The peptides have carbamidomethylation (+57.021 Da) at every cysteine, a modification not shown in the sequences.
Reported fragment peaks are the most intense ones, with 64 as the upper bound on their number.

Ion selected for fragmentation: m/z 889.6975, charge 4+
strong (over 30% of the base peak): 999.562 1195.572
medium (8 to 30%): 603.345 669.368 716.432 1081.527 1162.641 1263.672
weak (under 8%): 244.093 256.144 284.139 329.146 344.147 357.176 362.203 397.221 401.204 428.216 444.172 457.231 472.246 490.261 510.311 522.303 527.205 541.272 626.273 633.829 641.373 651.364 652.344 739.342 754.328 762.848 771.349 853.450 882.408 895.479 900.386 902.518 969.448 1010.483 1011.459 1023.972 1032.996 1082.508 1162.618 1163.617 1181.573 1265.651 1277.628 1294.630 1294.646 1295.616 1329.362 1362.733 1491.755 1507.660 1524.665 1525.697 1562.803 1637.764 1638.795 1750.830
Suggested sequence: LASLHFPEDANVN(+0.98)DILDQAEVTYPWLLQSGAK, probability 90%
Elemental formula: C161H243N39O52; Precursor error: +1.1 ppm; Matched intensity: 83%; Bond coverage: 21 of 31; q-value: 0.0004
Identified fragments: 362.20 [y4]; 490.26 [y5]; 603.35 [y6]; 716.43 [y7]; 902.52 [y8]; 999.56 [y9]; 1162.62 [y10]; 1263.67 [y11]; 1362.73 [y12]; 1491.76 [y13]; 1562.80 [y14]; 522.30 [b5]; 669.37 [b6]; 895.48 [b8]; 1010.48 [b9]; 1081.53 [b10]; 541.27 [b10 2+]; 1195.57 [b11]; 1294.65 [b12]; 762.85 [b14 2+]; 1637.76 [b15]; 1750.83 [b16]; 1033.00 [b19 2+]; 472.25 [y5-H2O]; 651.36 [b6-H2O]; 1277.63 [b12-NH3]; 1507.66 [b14-NH3]; 754.33 [b14-NH3 2+]; 1023.97 [b19-H2O 2+]; 641.37 [a6]; 244.09 [internal DQ]; 256.14 [internal PW-CO]; 284.14 [internal PW]; 329.15 [internal NVN(+0.98)]; 344.15 [internal N(+0.98)DI]; 357.18 [internal LDQ]; 397.22 [internal PWL]; 401.20 [internal AEVT]; 428.22 [internal LDQA]; 444.17 [internal NVN(+0.98)D]; 457.23 [internal N(+0.98)DIL]; 527.21 [internal PEDAN]; 626.27 [internal PEDANV]

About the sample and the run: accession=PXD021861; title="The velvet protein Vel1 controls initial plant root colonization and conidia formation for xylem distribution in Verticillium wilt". The sample under study is from Verticillium dahliae JR2. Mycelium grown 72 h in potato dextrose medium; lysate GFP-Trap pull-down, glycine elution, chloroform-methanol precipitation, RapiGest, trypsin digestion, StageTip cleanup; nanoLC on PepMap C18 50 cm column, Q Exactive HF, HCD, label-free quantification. The sample: strain: JR2; material: mycelium; medium: potato dextrose medium; time: 72 h growth; extract: GFP-Trap affinity pull-down. Protease for the digest: trypsin. For these measurements the instrument was Q Exactive HF. Where isotope peaks gave a fragment's charge, it was converted to its singly charged m/z.